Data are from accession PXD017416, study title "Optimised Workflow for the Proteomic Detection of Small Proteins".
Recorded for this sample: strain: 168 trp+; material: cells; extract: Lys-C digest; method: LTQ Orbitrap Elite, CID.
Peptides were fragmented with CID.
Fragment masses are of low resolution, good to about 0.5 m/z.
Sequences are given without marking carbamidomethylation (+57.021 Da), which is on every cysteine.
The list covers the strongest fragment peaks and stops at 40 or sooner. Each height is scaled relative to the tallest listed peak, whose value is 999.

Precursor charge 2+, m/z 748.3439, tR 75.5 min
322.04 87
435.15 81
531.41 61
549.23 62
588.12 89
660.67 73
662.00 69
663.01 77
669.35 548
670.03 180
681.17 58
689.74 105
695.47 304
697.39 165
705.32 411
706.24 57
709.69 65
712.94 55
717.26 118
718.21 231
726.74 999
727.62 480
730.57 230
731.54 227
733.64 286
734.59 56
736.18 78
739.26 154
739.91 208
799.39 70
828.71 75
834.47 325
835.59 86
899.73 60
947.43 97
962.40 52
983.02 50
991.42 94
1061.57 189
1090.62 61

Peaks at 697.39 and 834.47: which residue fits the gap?
They sit 137.08 apart, and that matches histidine (H) (residue mass 137.06).

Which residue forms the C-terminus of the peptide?
K, that is, lysine.

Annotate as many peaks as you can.
b2 (322.04), b3 (435.15), b4 (549.23), y10^2+ (588.12), y11^2+ (669.35), y6 (697.39), precursor-H2O^2+ (739.26), b6 (799.39), y7 (834.47), y7 isotope (835.59), y8 (947.43), b7 (962.40), y9 (1061.57), b8 (1090.62)

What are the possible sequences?
[+43.0058]-DYLNIHYQGSDK (85%)

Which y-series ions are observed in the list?
y6, y7, y8, y9, y10 and y11.

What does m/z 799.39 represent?
m/z: 799.39 | Ion: b6 | Description: the first 6 residues (DYLNIH), charge 1+